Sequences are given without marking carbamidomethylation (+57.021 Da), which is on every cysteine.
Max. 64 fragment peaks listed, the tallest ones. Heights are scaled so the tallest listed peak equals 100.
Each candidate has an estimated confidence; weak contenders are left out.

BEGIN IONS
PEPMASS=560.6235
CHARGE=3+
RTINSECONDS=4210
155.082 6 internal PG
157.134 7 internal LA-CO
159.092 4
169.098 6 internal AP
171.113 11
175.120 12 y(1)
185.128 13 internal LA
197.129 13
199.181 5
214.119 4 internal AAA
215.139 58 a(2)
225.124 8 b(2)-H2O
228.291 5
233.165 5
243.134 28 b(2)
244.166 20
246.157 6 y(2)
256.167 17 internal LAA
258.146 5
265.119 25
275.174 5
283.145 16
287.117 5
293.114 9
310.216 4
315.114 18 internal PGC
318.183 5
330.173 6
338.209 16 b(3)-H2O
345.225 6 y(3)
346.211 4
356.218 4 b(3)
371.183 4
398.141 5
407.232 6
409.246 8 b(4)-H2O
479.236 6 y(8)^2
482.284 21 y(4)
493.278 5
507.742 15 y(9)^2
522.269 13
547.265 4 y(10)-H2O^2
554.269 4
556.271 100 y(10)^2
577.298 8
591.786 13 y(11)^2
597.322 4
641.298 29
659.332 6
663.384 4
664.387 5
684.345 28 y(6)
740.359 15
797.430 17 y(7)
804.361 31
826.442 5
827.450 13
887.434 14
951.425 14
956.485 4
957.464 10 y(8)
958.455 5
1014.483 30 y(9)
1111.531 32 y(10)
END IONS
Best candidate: ELLAAAPGCLSDHVAR
Est. probability: 99%
Not ruled out: none
Modified residues: only the fixed ones; Formula: C71H118N22O23S; Backbone bonds with an ion: 12 of 15; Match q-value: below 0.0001; Source protein: TATA-binding protein interacting (TIP20) domain-containing protein (A0A8R2GDZ6); Position in protein: 461-476; Precursor neutral mass: 1678.849 Da
Another precursor seems to contribute: GLFYSM(+15.99)YPK (2+, m/z 561.27): b(2) 171.113, y(2) 244.166, b(3) 318.183, y(3) 407.232, y(4) 554.269, y(5) 641.298, y(6) 804.361, y(7) 951.425

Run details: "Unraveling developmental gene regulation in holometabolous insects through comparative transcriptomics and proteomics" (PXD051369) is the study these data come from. Organism: Bombyx mori. Recorded for this sample: material: whole animal; time: pupa, day 3 post-pupation; stage: pupa. Proteolysis: trypsin. Acquisition: HCD on Orbitrap Exploris 480.